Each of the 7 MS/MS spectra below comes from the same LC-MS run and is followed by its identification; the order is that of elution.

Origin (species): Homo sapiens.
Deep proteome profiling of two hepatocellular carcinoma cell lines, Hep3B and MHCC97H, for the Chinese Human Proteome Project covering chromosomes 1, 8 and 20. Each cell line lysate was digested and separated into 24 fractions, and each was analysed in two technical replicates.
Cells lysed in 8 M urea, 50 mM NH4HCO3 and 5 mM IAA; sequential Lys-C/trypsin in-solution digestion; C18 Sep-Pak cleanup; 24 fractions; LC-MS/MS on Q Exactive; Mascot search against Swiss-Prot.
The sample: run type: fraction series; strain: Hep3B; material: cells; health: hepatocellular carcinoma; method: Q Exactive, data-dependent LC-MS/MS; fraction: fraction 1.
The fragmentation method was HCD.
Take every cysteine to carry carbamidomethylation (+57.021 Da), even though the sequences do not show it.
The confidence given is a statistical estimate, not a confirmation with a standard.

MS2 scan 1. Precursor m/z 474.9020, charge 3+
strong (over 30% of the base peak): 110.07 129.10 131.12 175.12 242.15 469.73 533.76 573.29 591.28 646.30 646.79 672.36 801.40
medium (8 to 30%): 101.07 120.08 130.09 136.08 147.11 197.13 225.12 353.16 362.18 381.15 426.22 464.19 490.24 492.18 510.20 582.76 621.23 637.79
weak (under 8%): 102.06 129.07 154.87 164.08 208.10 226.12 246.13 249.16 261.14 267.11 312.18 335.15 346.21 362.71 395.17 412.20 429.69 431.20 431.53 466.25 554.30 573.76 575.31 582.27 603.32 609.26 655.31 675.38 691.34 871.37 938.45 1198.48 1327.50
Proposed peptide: LQN(+0.98)GAHEVFNHR
Confidence: 99%
Could also be: none
Fragment assignments:
y1 175.12
y2 312.18
y3 426.22
y4 573.29
y5 672.36
y6 801.40
y7 938.45
y7++ 469.73
y9++ 533.76
y10++ 591.28
y11++ 655.31
b2 242.15
y10-H2O++ 582.27
y10-NH3++ 582.76
y11-H2O++ 646.30
y11-NH3++ 646.79
b2-NH3 225.12
b9-H2O++ 490.24
GA internal 129.07
HE internal 267.11
N(+0.98)GAH internal 381.15
GAHE internal 395.17
imm(Q) 101.07
imm(E) 102.06
imm(H) 110.07
imm(F) 120.08

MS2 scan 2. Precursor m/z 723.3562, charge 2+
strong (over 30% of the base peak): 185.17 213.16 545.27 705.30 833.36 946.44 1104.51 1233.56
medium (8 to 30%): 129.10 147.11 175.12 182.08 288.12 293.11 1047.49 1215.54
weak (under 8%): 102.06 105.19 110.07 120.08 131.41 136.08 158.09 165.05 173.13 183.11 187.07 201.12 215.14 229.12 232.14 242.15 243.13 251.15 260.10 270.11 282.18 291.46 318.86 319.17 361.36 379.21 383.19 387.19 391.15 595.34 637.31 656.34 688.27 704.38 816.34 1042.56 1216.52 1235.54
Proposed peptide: VIEGTLQCPESGR
Confidence: 99%
Could also be: none
Fragment assignments:
y1 175.12
y2 232.14
y3 319.17
y5 545.27
y6 705.30
y7 833.36
y8 946.44
y9 1047.49
y10 1104.51
y11 1233.56
b2 213.16
y1-NH3 158.09
y6-NH3 688.27
y7-NH3 816.34
y11-H2O 1215.54
y11-NH3 1216.52
a2 185.17
EG internal 187.07
TL internal 215.14
LQ internal 242.15
IE internal 243.13
EGT-H2O internal 270.11
EGT internal 288.12
imm(E) 102.06

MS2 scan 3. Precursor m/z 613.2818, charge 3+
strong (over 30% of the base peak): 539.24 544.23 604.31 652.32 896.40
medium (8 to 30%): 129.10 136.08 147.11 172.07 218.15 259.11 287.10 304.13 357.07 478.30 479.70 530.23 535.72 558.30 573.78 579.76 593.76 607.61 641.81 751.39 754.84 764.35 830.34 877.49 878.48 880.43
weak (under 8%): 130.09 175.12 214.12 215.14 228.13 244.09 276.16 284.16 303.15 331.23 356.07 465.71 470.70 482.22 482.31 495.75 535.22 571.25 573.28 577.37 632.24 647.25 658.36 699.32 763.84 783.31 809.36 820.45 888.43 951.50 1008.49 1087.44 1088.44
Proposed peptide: (-17.03)-QSIEDHHQEVIGFCR
Confidence: 99%
Could also be: none
Fragment assignments:
y1 175.12
y3 482.22
y4 539.24
y5 652.32
y6 751.39
y7 880.43
y8 1008.49
y9++ 573.28
y10++ 641.81
y11++ 699.32
y12++ 763.84
b7 830.34
b8++ 479.70
b9 1087.44
b9++ 544.23
b10++ 593.76
y8-H2O++ 495.75
y12-H2O++ 754.84
b8-H2O++ 470.70
b9-H2O++ 535.22
a3 284.16
precursor-NH3+++ 607.61
b9 isotope 1088.44

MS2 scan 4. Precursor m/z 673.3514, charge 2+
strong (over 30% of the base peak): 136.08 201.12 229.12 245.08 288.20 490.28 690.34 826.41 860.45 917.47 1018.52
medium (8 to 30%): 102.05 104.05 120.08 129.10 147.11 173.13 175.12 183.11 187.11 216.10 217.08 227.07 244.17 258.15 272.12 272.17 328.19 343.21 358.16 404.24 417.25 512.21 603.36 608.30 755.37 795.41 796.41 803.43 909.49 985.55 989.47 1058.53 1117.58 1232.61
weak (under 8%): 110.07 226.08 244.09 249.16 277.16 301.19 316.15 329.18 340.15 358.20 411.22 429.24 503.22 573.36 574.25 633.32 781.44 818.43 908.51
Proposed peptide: LDVTGGLGTDELR
Confidence: 99%
Could also be: none
Fragment assignments:
y1 175.12
y2 288.20
y3 417.25
y5 633.32
y6 690.34
y7 803.43
y8 860.45
y9 917.47
y10 1018.52
y11 1117.58
y12 1232.61
b2 229.12
b3 328.19
b4 429.24
b4-H2O 411.22
b9-H2O 796.41
a2 201.12
TGG internal 216.10
TD internal 217.08
DE-H2O internal 227.07
DE internal 245.08
VTG internal 258.15
DVT internal 316.15
TGGL internal 329.18
DEL-H2O internal 340.15
DEL internal 358.16
imm(E) 102.05

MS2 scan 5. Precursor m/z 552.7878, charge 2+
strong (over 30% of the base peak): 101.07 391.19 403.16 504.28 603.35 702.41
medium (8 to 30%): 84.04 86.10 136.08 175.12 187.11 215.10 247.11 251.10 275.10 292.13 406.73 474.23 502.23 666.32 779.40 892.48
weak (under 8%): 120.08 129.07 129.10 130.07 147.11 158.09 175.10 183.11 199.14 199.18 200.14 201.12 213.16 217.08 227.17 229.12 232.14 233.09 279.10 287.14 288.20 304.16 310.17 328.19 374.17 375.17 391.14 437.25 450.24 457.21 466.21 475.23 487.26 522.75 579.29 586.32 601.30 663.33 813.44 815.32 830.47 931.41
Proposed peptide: (-17.03)-QYQVVLSER
Confidence: 99%
Could also be: none
Fragment assignments:
y1 175.12
y2 304.16
y3 391.19
y4 504.28
y5 603.35
y6 702.41
y7 830.47
b2 275.10
b3 403.16
b4 502.23
b5 601.30
y1-NH3 158.09
y2-NH3 287.14
y3-NH3 374.17
y5-NH3 586.32
y7-H2O++ 406.73
a1 84.04
a2 247.11
a3 375.17
a4 474.23
LS-H2O internal 183.11
VV internal 199.14
LS internal 201.12
VL internal 213.16
SE internal 217.08
YQ internal 292.13
imm(L/I) 86.10
imm(Q) 101.07
imm(Y) 136.08

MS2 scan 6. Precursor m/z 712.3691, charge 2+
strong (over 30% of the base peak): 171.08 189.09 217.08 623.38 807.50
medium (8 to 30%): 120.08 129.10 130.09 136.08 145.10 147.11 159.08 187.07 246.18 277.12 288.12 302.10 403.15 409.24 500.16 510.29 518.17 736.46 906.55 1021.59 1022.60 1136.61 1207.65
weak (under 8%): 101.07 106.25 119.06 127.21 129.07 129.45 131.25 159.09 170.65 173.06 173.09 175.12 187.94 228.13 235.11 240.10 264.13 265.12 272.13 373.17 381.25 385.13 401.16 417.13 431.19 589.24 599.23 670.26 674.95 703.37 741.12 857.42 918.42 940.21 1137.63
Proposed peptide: TDADDVAILTYVK
Confidence: 99%
Could also be: none
Fragment assignments:
y1 147.11
y2 246.18
y3 409.24
y4 510.29
y5 623.38
y6 736.46
y7 807.50
y8 906.55
y9 1021.59
y10 1136.61
y11 1207.65
b2 217.08
b3 288.12
b4 403.15
b5 518.17
y1-H2O 129.10
y1-NH3 130.09
b4-H2O 385.13
b5-H2O 500.16
b6-H2O 599.23
b7-H2O 670.26
a2 189.09
precursor-H2O++ 703.37
DA-CO internal 159.08
DA internal 187.07
TY internal 265.12
DAD internal 302.10
ADDV internal 401.16
DADD internal 417.13
imm(Y) 136.08
y9 isotope 1022.60

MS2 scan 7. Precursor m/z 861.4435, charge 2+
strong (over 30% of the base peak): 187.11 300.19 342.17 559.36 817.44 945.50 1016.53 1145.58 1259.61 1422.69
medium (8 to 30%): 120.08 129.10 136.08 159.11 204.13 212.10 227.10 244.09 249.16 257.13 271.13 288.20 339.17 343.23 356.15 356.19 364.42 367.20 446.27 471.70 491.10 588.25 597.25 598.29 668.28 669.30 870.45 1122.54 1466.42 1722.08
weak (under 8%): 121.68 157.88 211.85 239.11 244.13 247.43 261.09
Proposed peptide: SVLYNEAQEELSALR
Confidence: 90%
Could also be: none
Fragment assignments:
y2 288.20
y4 446.27
y5 559.36
y7 817.44
y8 945.50
y9 1016.53
y10 1145.58
y11 1259.61
y12 1422.69
b2 187.11
b3 300.19
a2 159.11
NE internal 244.09
imm(Y) 136.08